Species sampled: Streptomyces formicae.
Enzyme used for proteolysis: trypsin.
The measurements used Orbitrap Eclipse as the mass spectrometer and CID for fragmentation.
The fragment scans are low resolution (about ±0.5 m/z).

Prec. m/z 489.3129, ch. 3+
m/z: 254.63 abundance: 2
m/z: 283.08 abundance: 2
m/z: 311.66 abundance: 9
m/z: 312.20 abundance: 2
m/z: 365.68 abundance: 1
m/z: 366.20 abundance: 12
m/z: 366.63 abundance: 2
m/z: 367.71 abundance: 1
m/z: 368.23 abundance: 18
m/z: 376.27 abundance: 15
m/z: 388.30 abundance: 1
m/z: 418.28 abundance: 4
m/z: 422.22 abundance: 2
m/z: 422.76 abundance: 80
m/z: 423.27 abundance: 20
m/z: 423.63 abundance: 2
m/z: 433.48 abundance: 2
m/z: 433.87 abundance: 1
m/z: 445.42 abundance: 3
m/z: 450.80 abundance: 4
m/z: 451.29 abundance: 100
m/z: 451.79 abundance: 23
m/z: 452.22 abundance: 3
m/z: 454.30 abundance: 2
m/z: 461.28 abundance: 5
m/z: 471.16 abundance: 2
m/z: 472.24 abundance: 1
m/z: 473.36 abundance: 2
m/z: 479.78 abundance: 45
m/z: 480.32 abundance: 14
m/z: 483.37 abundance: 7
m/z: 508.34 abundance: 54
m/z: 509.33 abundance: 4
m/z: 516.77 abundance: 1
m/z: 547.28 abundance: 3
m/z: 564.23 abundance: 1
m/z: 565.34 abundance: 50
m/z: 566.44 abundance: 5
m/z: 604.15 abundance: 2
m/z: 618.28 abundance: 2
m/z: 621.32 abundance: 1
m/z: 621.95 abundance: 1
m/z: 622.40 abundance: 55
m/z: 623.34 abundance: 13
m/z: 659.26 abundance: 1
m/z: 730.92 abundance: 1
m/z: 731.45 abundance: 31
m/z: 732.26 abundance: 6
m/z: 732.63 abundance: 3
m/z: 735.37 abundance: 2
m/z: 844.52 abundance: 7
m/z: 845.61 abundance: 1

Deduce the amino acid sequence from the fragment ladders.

Precursor record: m/z 489.3129 | charge 3+ | neutral mass 1464.917 Da.

Take water plus a proton (19.018) as the start and read the y series from the C-terminus:
y1 451.29: +432.27 = K(+304.21)
y2 508.34: +57.05 = G
y3 565.34: +57.00 = G
y4 622.40: +57.06 = G
Between the last y ion and the whole peptide (MH+): 843.52 = an unassigned stretch

We read the b series from the N-terminus, starting from a proton (1.007):
b ion 618.28: +617.27 = an unassigned stretch
b ion 731.45: +113.17 = L/I
b ion 844.52: +113.07 = L/I

So far the sequence reads {617.27}LLGGGK[+304.2071], with masses in place of the unread parts. Any L could be I.

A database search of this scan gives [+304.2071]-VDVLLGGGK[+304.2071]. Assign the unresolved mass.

617.27 Da is [+304.2071]-VDV, whose residues add up to 617.371.
Total: 1464.916 Da calculated, 1464.917 Da from the precursor.

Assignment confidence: 0.99
Peaks accounted for:
  451.29 y1
  422.76 b5++
  622.40 y4
  508.34 y2
  565.34 y3
  479.78 b7++
  731.45 b4
  368.23 y5++
  376.27 a1
  623.34 y4 isotope
  366.20 b4++
  311.66 y4++
  483.37 prec-H2O+++
  844.52 b5
  732.26 b4 isotope
  566.44 y3 isotope
  509.33 y2 isotope
  547.28 y3-H2O
  618.28 b3
  254.63 y2++
  845.61 b5 isotope